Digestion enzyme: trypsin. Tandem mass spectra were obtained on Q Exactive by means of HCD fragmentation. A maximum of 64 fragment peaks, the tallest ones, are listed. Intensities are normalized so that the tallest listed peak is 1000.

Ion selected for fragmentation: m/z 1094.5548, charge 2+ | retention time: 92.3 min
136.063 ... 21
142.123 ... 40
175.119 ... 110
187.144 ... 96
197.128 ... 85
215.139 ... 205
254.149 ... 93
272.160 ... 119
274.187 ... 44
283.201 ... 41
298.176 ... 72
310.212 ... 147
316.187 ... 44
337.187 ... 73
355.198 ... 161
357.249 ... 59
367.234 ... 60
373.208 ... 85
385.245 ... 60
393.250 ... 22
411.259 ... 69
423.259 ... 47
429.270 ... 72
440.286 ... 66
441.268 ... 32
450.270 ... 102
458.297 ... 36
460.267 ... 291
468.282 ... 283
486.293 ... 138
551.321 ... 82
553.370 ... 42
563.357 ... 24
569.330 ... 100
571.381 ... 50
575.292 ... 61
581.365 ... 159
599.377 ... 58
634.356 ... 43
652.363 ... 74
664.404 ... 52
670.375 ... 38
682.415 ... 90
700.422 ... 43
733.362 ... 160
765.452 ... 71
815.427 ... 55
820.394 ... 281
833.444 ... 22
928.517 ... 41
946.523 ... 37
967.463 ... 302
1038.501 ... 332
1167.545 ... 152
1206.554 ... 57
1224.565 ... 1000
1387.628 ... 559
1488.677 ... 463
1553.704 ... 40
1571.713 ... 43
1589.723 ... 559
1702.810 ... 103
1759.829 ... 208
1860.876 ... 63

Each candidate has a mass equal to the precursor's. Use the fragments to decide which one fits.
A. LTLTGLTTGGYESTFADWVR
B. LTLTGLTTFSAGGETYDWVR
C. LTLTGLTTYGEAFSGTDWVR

C, sequence LTLTGLTTYGEAFSGTDWVR. The b and y ion matches total 15 for A, 15 for B and 21 for C.

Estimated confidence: firm
Fragment ions: {"175.119": "y1", "187.144": "a2", "197.128": "b2-H2O", "215.139": "b2", "254.149": "int LTG-H2O", "272.160": "int LTG", "274.187": "y2", "298.176": "int TLT-H2O", "310.212": "b3-H2O", "316.187": "int TLT", "373.208": "int TLTG", "385.245": "int LTGL", "411.259": "b4-H2O", "429.270": "b4", "458.297": "a5", "460.267": "y3", "468.282": "b5-H2O", "486.293": "b5", "571.381": "a6", "575.292": "y4", "581.365": "b6-H2O", "599.377": "b6", "682.415": "b7-H2O", "700.422": "b7", "733.362": "y6", "820.394": "y7", "946.523": "b9-H2O", "967.463": "y8", "1038.501": "y9", "1167.545": "y10", "1206.554": "y11-H2O", "1224.565": "y11", "1387.628": "y12", "1488.677": "y13", "1571.713": "y14-H2O", "1589.723": "y14", "1702.810": "y15", "1759.829": "y16", "1860.876": "y17"}